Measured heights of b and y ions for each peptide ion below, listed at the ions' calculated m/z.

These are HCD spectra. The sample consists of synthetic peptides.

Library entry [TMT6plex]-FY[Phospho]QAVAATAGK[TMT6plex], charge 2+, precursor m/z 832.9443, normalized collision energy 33
376.276|32 "y1",377.239|39 "b1",433.297|57 "y2"
504.334|44 "y3",605.382|57 "y4",620.268|28 "b2"
676.419|60 "y5",747.456|100 "y6",748.327|37 "b3"
819.364|59 "b4",846.525|42 "y7",917.562|26 "y8"
918.432|66 "b5",989.469|47 "b6",1045.620|16 "y9"
1060.507|34 "b7",1161.554|3 "b8",1232.591|4 "b9"
1288.650|16 "y10",1289.613|13 "b10"

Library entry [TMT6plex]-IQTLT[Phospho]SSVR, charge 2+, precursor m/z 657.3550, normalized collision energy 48
175.119|100 "y1",274.187|16 "y2",343.254|61 "b1"
361.219|9 "y3",448.251|20 "y4",471.313|52 "b2"
572.361|42 "b3",685.445|8 "b4"

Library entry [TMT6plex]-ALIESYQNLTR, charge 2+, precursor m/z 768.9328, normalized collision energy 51
175.119|41 "y1",276.167|8 "y2",301.207|100 "b1"
389.251|4 "y3",414.291|86 "b2",503.294|2 "y4"
527.375|39 "b3",631.352|1 "y5",656.418|44 "b4"
743.450|20 "b5",881.448|2 "y7",906.513|1 "b6"

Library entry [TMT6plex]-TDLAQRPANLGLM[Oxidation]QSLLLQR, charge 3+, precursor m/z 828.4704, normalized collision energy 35
175.119|92 "y1",303.178|16 "y2",331.218|19 "b1"
416.262|20 "y3",446.245|100 "b2",457.766|45 "b6++"
529.346|17 "y4",541.811|5 "b8++",559.329|43 "b3"
598.833|25 "b9++",630.366|48 "b4",642.430|15 "y5"
655.375|16 "b10++",683.886|48 "b11++",729.462|31 "y6"
740.428|67 "b12++",758.425|35 "b5",813.945|17 "b13++"
857.520|34 "y7",877.975|6 "b14++",914.526|18 "b6"
921.491|18 "b15++",978.033|12 "b16++",1004.556|8 "y8"
1019.583|12 "y18++",1034.575|9 "b17++",1077.097|6 "y19++"
1082.616|5 "b8",1174.661|7 "y10",1196.658|5 "b9"
1479.848|7 "b12",1569.878|7 "y14"

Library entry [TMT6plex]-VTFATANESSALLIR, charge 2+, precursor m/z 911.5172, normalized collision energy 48
175.119|99 "y1",288.203|15 "y2",329.239|100 "b1"
401.287|14 "y3",430.286|69 "b2",514.371|8 "y4"
577.355|49 "b3",585.408|6 "y5",648.392|52 "b4"
672.440|8 "y6",749.440|39 "b5",759.472|18 "y7"
820.477|24 "b6",888.515|6 "y8",934.520|12 "b7"
1002.558|3 "y9",1063.562|5 "b8",1073.595|5 "y10"
1150.594|3 "b9",1174.643|3 "y11",1245.680|5 "y12"
1392.748|3 "y13"

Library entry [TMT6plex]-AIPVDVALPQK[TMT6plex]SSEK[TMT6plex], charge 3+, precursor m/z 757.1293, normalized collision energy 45
301.207|100 "b1",376.276|13 "y1",414.291|53 "b2"
505.318|4 "y2",511.344|2 "b3",518.824|1 "y5++"
592.350|6 "y3",610.413|3 "b4",631.379|12 "y7++"
679.382|11 "y4",687.922|2 "y8++",723.440|1 "y9++"
725.440|39 "b5",824.508|9 "b6",895.545|10 "b7"
1008.629|2 "b8",1036.640|4 "y5",1164.699|1 "y6"
1261.752|13 "y7",1374.836|1 "y8"

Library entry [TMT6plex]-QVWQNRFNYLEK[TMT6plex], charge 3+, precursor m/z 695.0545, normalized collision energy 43
120.081|24 "Imm-F",358.229|100 "b1",376.276|61 "y1"
457.297|74 "b2",505.318|33 "y2",521.293|6 "b6++"
618.402|26 "y3",643.377|28 "b3",651.849|7 "b8++"
771.435|19 "b4",781.466|13 "y4",813.933|5 "y10++"
863.467|7 "y11++",885.478|11 "b5",895.509|8 "y5"
1042.577|9 "y6"

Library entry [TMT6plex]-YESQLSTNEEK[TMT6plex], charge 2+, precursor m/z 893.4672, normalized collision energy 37
376.276|84 "y1",393.234|65 "b1",505.318|51 "y2"
522.276|85 "b2",609.308|44 "b3",634.361|25 "y3"
737.367|100 "b4",748.404|30 "y4",849.452|35 "y5"
850.451|63 "b5",936.484|66 "y6",937.483|44 "b6"
1038.531|10 "b7",1049.568|29 "y7",1152.573|15 "b8"
1177.626|9 "y8",1264.658|23 "y9",1281.616|15 "b9"
1393.701|16 "y10",1410.659|12 "b10"

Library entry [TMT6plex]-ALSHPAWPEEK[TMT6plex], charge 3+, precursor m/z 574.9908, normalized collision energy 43
301.207|35 "b1",319.695|83 "b4++",366.210|13 "y4++"
368.221|13 "b5++",376.276|36 "y1",403.740|18 "b6++"
414.291|45 "b2",501.323|100 "b3",505.318|37 "y2"
634.361|23 "y3",638.382|63 "b4",731.414|64 "y4"
735.435|2 "b5",806.472|3 "b6",917.493|5 "y5"
988.530|1 "y6"

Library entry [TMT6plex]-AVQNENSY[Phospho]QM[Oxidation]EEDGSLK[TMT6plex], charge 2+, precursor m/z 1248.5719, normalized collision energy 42
301.207|100 "b1",376.276|63 "y1",400.276|58 "b2"
489.360|26 "y2",528.334|43 "b3",576.392|12 "y3"
633.413|71 "y4",642.377|30 "b4",748.440|15 "y5"
771.420|25 "b5",877.483|9 "y6",885.463|17 "b6"
972.495|12 "b7",1006.525|7 "y7",1215.524|3 "b8"
1343.583|2 "b9"

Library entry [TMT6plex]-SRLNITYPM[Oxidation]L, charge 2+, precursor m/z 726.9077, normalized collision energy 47
132.102|20 "y1",279.137|100 "y2",317.202|43 "b1"
376.190|73 "y3",407.261|37 "b5++",457.785|93 "b6++"
473.303|70 "b2",539.316|33 "b7++",700.430|90 "b4"
813.514|33 "b5",914.562|50 "b6",1077.625|13 "b7"

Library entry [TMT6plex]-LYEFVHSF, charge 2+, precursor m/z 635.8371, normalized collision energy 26
166.086|1 "y1",253.118|3 "y2",390.177|9 "y3"
489.246|1 "y4",509.782|30 "b6++",553.298|23 "b7++"
635.360|100 "b3",782.429|10 "b4",881.497|44 "b5"
1018.556|3 "b6"

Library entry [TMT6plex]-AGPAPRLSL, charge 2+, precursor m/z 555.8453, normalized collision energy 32
132.102|5 "y1",219.134|26 "y2",301.207|49 "b1"
332.218|4 "y3",358.229|27 "b2",390.240|70 "b6++"
446.782|14 "b7++",455.282|2 "b3",488.319|2 "y4"
490.298|28 "b8++",526.319|100 "b4",585.372|10 "y5"
753.462|16 "y7",810.483|35 "y8"

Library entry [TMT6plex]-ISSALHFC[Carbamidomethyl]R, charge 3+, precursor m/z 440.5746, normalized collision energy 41
175.119|97 "y1",310.142|12 "y4++",335.150|25 "y2"
343.254|64 "b1",430.286|47 "b2",482.218|92 "y3"
517.318|100 "b3",588.355|71 "b4",619.277|39 "y4"
701.440|10 "b5",732.361|8 "y5"